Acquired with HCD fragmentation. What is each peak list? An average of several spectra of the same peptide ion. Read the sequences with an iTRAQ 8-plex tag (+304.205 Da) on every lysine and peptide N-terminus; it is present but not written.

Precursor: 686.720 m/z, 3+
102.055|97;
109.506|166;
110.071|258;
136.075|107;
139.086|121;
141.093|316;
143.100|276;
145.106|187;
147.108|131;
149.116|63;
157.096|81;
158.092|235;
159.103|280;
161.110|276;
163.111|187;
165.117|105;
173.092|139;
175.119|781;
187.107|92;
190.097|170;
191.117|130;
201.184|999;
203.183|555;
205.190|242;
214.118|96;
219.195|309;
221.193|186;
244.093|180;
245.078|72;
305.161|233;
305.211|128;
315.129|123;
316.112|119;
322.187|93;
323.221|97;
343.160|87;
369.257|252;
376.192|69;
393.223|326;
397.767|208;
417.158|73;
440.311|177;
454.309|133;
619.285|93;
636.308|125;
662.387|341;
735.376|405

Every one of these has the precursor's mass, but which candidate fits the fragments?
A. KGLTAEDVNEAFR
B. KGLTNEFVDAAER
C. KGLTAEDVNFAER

Answer: A

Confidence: 0.99
Fragment ions:
immonium E 102.055
y1-NH3 158.092
y1 175.119
y2-NH3 305.161
whole tag 305.211
internal-NEA 315.129
internal-AED 316.112
y2 322.187
internal-VNE 343.160
b1++ 369.257
y3-NH3 376.192
y3 393.223
b2++ 397.767
internal-TAED 417.158
b3++ 454.309
y5-NH3 619.285
y5 636.308
b7++ 662.387
y6 735.376